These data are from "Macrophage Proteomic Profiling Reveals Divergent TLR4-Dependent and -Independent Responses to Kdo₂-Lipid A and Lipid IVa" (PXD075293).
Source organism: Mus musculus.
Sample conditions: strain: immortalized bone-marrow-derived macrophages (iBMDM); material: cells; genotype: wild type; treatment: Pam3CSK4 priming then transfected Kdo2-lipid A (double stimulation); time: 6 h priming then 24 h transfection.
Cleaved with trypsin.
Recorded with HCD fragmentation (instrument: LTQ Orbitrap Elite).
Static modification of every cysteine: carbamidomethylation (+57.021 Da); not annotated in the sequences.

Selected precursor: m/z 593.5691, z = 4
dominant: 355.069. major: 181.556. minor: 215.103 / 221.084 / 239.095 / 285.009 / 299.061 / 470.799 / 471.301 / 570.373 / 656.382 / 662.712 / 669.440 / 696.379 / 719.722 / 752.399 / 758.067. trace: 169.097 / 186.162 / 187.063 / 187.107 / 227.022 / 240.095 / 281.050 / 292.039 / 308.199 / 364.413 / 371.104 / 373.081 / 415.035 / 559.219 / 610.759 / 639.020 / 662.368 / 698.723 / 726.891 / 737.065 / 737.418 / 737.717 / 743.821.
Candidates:
1. VDGDALM(ox)KDVEEIATVVVAKPR: 0.90
Modifications: oxidation on M7
Calculated mass: 2370.2465 Da
Intensity explained: 22%
Bonds covered: 8 of 21
From protein: Protein LLP homolog (Llph, Q9D945)
Location: 35-56
Organism: Mus musculus
Matched peaks:
  471.30 y4
  570.37 y5
  669.44 y6
  470.80 y9^2+
  656.38 y12^2+
  662.37 y18^3+
  719.72 y20^3+
  758.07 y21^3+
  215.10 b2
  187.11 a2